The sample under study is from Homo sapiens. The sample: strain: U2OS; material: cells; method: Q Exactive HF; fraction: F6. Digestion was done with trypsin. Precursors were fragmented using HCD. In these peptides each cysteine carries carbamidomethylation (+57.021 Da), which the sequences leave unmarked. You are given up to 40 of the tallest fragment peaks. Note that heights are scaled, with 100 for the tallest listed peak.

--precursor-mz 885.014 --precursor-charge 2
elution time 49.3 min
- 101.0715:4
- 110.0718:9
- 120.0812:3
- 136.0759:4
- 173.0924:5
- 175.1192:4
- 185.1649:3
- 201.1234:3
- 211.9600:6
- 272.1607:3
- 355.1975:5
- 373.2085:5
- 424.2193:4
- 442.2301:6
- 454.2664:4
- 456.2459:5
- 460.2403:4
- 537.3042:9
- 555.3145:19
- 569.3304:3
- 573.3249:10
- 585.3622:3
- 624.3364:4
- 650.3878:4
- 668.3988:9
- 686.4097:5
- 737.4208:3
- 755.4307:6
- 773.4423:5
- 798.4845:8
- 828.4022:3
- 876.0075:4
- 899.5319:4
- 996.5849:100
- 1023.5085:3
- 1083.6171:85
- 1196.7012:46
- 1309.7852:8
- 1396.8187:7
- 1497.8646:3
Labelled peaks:
  175.1192 y(1)
  798.4845 y(8)
  899.5319 y(9)
  996.5849 y(10)
  1083.6171 y(11)
  1196.7012 y(12)
  1309.7852 y(13)
  1396.8187 y(14)
  1497.8646 y(15)
  173.0924 b(2)
  272.1607 b(3)
  373.2085 b(4)
  460.2403 b(5)
  573.3249 b(6)
  686.4097 b(7)
  773.4423 b(8)
  355.1975 b(4)-H2O
  442.2301 b(5)-H2O
  555.3145 b(6)-H2O
  668.3988 b(7)-H2O
  755.4307 b(8)-H2O
  876.0075 prec-H2O++
  201.1234 internal-VT
  454.2664 internal-PATAL
Proposed sequence: TAVTSLLSPTPATALAVR
Confidence: 99%
PTMs: none
Elemental formula: C78H137N21O25
Calculated mass: 1768.0094 Da
Share of listed intensity explained: 84%
Source protein: Large ribosomal subunit protein bL27m (MRPL27, Q9P0M9)
Taxon: Homo sapiens
Order not shown by the fragments: T1-A2, P11-V17